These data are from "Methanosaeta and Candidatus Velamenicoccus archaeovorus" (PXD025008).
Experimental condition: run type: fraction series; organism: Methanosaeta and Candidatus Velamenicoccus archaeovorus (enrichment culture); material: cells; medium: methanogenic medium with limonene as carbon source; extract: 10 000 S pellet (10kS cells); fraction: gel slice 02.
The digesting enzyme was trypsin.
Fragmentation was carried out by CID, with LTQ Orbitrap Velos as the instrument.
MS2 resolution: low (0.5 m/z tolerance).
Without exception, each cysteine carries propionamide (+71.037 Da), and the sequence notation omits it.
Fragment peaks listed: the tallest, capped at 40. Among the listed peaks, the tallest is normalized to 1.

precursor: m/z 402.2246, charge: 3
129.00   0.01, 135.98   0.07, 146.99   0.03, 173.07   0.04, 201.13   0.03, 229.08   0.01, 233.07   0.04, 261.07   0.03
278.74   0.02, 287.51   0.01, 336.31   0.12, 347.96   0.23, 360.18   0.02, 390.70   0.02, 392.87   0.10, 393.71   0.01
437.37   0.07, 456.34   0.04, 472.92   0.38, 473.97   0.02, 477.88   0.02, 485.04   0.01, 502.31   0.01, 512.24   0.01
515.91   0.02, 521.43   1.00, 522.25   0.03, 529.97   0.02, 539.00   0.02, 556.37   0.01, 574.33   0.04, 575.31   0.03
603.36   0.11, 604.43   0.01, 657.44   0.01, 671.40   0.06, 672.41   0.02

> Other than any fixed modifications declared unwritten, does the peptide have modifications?
No, none to report.

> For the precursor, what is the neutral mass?
1203.652 Da, the result of (m/z minus 1.00728) times 3.

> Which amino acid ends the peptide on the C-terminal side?
Lysine [K].

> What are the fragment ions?
y1 at 146.99, y2-NH3 at 201.13, a2 at 233.07, b2 at 261.07, y10+++ at 347.96, y8++ at 437.37, y9++ at 472.92, y10++ at 521.43

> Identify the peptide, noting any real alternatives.
* YPAGLKEEVAK, probability 0.99

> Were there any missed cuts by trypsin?
Yes, 1; the enzyme did not cut after K6.

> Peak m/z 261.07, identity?
Identity of m/z 261.07: b2 - the first 2 residues (YP), charge 1+.

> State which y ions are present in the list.
y1, y8, y9 and y10.

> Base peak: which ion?
The ion y10++ accounts for m/z 521.43: the last 10 residues (PAGLKEEVAK), charge 2+.